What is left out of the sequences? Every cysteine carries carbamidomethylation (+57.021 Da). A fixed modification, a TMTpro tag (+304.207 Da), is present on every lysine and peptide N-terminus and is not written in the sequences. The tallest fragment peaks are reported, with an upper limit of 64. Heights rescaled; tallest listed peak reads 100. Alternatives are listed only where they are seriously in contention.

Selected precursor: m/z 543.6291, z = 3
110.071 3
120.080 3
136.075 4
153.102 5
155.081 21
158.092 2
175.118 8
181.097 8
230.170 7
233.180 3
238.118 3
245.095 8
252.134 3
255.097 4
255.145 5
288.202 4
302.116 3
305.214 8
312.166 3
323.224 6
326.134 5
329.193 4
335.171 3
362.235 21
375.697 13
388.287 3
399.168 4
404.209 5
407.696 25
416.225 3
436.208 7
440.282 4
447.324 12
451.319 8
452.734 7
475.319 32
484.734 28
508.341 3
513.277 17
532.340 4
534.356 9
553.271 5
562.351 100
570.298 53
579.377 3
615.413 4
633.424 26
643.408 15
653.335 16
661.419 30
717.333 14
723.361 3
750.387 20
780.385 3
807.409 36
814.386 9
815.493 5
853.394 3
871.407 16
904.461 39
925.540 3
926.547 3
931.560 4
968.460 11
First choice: GISVPGPM[+15.9949]GPSGPR (confidence 0.95)
Modifications: oxidation on M8
Molecular formula: C64[13C]7H118N18[15N]2O21S
Theoretical neutral mass: 1627.8677 Da
Mass error: -1.3 ppm
Explained intensity: 86%
Protein match: Collagen alpha-1(I) chain (COL1A1, P02452)
Position in protein: 174-187
Species: Homo sapiens
Residues the ladder does not order: G12-P13
Assignments: 562.351 b3+, 570.298 y6+, 904.461 y10-CH4SO+, 807.409 y9-CH4SO+, 475.319 b2+, 661.419 b4+, 484.734 y10++, 633.424 a4+, 407.696 y8++, 155.081 int PG, 362.235 b1+, 750.387 y8-CH4SO+, 513.277 y5+, 871.407 y9+, 653.335 y7-CH4SO+, 643.408 b4-H2O+, 717.333 y7+, 375.697 y8-CH4SO++, 447.324 a2+, 968.460 y10+, 534.356 a3+, 814.386 y8+, 305.214 intact tag, 175.118 y1+, 245.095 int PM[+15.9949], 452.734 y10-CH4SO++, 436.208 y9++, 404.209 y9-CH4SO++, 815.493 b6+, 553.271 y6-NH3+, 255.145 y2-NH3+, 399.168 int PGPM[+15.9949], 329.193 y3+, 252.134 int PGP, 312.166 y3-NH3+, 416.225 y4+, 302.116 int GPM[+15.9949], 853.394 y9-H2O+, 158.092 y1-NH3+

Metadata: The analysed material came from Homo sapiens. Digest: trypsin. The spectra come from Orbitrap Exploris 480, and fragmentation was by HCD.